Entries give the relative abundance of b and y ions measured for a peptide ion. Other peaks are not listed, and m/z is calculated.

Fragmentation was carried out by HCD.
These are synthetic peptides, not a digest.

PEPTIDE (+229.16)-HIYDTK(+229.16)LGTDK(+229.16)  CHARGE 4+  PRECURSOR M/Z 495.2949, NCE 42
762.456 [5] y5+
758.403 [5] b4+
749.930 [2] y9++
744.435 [2] b9++
668.398 [6] y8++
649.372 [20] y4+
643.377 [3] b3+
610.884 [7] y7++
608.858 [7] b6++
592.350 [9] y3+
560.361 [5] y6++
491.303 [17] y2+
480.313 [40] b2+
430.229 [1] b5++
406.241 [3] b6+++
379.705 [14] b4++
376.276 [35] y1+
367.229 [100] b1+
322.192 [3] b3++
240.660 [2] b2++
184.118 [5] b1++

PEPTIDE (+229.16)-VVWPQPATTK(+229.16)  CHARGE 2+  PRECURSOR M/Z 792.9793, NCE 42
1157.652 [1] y8+
971.572 [9] y7+
936.550 [2] b6+
874.520 [1] y6+
839.498 [2] b5+
746.461 [40] y5+
649.408 [5] y4+
614.386 [15] b3+
578.371 [14] y3+
477.323 [14] y2+
428.307 [75] b2+
376.276 [19] y1+
329.239 [100] b1+

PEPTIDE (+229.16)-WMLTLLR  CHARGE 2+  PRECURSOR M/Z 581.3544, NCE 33
987.590 [24] b6+
874.506 [49] b5+
761.422 [48] b4+
746.459 [31] y6+
660.374 [24] b3+
615.419 [14] y5+
547.290 [20] b2+
502.335 [8] y4+
416.250 [26] b1+
401.287 [4] y3+
288.203 [5] y2+
175.119 [100] y1+

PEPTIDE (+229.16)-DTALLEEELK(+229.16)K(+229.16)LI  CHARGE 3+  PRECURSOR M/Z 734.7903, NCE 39
1243.662 [11] b9+
1130.578 [31] b8+
1001.535 [25] b7+
929.587 [20] y12++
879.063 [19] y11++
872.493 [42] b6+
800.964 [26] b10++
787.002 [35] y9++
743.450 [55] b5+
730.460 [22] y8++
665.939 [39] y7++
630.366 [100] b4+
602.444 [24] y3+
601.418 [33] y6++
536.897 [39] y5++
517.282 [72] b3+
480.355 [15] y4++
446.245 [32] b2+
345.197 [75] b1+

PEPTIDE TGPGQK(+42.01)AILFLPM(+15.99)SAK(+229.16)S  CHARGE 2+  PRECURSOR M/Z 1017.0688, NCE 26
1592.928 [4] y12+
1422.823 [16] y11+
1351.786 [15] y10+
1238.702 [37] y9+
1168.672 [25] b11+
1125.618 [43] y8+
1055.588 [19] b10+
978.549 [39] y7+
966.545 [3] y16++
964.547 [7] b16++
938.034 [28] y15++
908.520 [22] b9+
865.465 [100] y6+
795.436 [33] b8+
768.412 [2] y5+
682.352 [15] b7+
611.315 [13] b6+
463.308 [5] y2+
441.209 [7] b5+

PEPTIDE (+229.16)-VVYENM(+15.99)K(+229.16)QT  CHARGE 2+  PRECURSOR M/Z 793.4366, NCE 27
1257.635 [55] y8+
1158.566 [44] y7+
995.503 [19] y6+
981.491 [6] b6+
866.460 [27] y5+
834.456 [17] b5+
752.417 [36] y4+
733.908 [80] b8++
720.413 [54] b4+
669.878 [31] b7++
605.382 [19] y3+
591.370 [31] b3+
428.307 [77] b2+
329.239 [100] b1+

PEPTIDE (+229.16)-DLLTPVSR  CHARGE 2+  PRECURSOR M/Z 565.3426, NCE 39
955.566 [6] b7+
868.534 [11] b6+
785.488 [42] y7+
769.466 [3] b5+
672.413 [82] b4+
571.365 [56] b3+
559.320 [17] y5+
458.281 [69] b2+
361.219 [2] y3+
345.197 [84] b1+
336.706 [9] y6++
262.151 [13] y2+
175.119 [100] y1+

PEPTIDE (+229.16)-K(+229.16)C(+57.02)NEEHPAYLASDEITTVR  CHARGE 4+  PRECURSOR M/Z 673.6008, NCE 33
1267.653 [7] y11+
1119.587 [3] b5+
1104.589 [9] y10+
991.505 [25] y9+
920.468 [24] y8+
850.945 [3] b10++
833.436 [10] y7+
794.403 [7] b9++
718.409 [13] y6+
712.871 [10] b8++
677.353 [4] b7++
669.849 [3] y12++
658.665 [7] b13+++
628.827 [100] b6++
591.312 [4] b11+++
589.367 [10] y5+
567.633 [7] b10+++
560.297 [40] b5++
529.938 [36] b9+++
495.776 [7] b4++
475.583 [64] b8+++
451.904 [12] b7+++
419.553 [27] b6+++
375.235 [3] y3+
274.187 [1] y2+
175.119 [10] y1+